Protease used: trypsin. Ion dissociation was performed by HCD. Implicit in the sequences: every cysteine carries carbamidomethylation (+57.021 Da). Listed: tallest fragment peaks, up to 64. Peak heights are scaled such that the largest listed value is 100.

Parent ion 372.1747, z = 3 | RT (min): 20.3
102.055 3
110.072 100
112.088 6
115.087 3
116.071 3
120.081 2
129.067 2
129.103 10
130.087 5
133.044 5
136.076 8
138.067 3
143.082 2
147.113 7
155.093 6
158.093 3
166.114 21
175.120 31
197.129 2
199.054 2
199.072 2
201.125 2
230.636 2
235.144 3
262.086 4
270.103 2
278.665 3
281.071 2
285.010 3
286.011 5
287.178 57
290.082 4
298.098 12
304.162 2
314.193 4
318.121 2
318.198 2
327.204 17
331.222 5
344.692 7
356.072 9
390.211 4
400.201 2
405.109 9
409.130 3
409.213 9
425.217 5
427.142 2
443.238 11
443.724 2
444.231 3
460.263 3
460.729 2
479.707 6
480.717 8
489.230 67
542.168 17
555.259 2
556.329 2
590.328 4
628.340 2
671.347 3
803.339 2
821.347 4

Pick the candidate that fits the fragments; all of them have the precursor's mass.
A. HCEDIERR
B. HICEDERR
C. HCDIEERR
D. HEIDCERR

Answer: A

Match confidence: 0.99
Ions assigned: 175.120 -> y1, 331.222 -> y2, 166.114 -> y2 2+, 460.263 -> y3, 230.636 -> y3 2+, 287.178 -> y4 2+, 344.692 -> y5 2+, 409.213 -> y6 2+, 489.230 -> y7 2+, 298.098 -> b2, 427.142 -> b3, 542.168 -> b4, 158.093 -> y1-NH3, 314.193 -> y2-NH3, 443.238 -> y3-NH3, 278.665 -> y4-NH3 2+, 671.347 -> y5-NH3, 480.717 -> y7-NH3 2+, 409.130 -> b3-H2O, 270.103 -> a2, 262.086 -> int(CE-CO), 290.082 -> int(CE), 405.109 -> int(CED), 102.055 -> imm. E, 110.072 -> imm. H, 112.088 -> imm. R-NH3, 133.044 -> imm. C(cam)